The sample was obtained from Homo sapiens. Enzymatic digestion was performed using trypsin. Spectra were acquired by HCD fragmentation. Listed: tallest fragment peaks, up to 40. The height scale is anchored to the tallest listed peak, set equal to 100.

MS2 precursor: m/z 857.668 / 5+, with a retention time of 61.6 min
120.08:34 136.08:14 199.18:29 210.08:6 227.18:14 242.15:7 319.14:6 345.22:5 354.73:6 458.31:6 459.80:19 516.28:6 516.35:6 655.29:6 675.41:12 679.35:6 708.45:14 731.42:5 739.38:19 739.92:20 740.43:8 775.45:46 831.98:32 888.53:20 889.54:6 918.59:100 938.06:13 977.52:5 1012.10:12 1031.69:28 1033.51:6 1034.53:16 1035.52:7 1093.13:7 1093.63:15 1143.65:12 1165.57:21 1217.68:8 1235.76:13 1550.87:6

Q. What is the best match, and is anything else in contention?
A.
1. LISMAYGQIGMIQALGGFFTYFVILAENGFLPIHLLGLR | near certain, 99%

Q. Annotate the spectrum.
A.
y8 918.59
y14++ 775.45
imm F 120.08
y15++ 831.98
a2 199.18
y9 1031.69
b11 1165.57
y16++ 888.53
y8++ 459.80
b10 1034.53
y19++ 13C 1093.63
y6 708.45
imm Y 136.08
b2 227.18
y11 1235.76
y17++ 938.06
y12++ 675.41
y20++ 1143.65
internal QI 242.15
y19++ 1093.13
b5 516.28
y9++ 516.35
b6 679.35
internal NGF 319.14
y4 458.31
y6++ 354.73
b9 977.52
y13-NH3++ 731.42
y3 345.22

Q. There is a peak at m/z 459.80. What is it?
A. The peak at m/z 459.80 is y8++: the last 8 residues (PIHLLGLR), charge 2+.

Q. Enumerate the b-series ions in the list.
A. b2, b5, b6, b9, b10 and b11.

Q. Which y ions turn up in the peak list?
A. y3, y4, y6, y8, y9, y11, y12, y14, y15, y16, y17, y19 and y20.

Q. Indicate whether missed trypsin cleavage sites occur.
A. None.